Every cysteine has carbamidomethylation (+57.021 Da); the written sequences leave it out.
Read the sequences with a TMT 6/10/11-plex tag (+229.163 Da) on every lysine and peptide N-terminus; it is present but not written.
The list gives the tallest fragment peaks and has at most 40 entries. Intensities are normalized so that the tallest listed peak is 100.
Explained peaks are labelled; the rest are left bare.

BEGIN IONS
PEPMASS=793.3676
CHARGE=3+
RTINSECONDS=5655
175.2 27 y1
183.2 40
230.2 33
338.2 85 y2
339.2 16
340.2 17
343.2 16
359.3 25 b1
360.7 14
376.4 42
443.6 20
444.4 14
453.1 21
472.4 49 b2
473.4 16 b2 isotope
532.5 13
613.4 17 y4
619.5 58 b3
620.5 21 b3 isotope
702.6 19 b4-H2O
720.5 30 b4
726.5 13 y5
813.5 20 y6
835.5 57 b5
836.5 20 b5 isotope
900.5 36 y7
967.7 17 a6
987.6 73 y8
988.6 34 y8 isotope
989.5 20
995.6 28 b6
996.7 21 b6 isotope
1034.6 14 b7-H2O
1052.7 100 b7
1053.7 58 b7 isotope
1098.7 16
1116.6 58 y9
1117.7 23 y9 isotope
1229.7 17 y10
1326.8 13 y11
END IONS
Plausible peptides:
#1 ELFTDCGPLESSSLCDYR (secure, 99%)
Calculated monoisotopic mass: 2377.0769 Da
Precursor error: +1.7 ppm
Protein match: H(+)/Cl(-) exchange transporter 3 (CLCN3, P51790)

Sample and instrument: The sample comes from Homo sapiens. Proteolysis: trypsin. Instrument: Orbitrap Fusion, HCD. The fragment scans are low resolution (about ±0.5 m/z).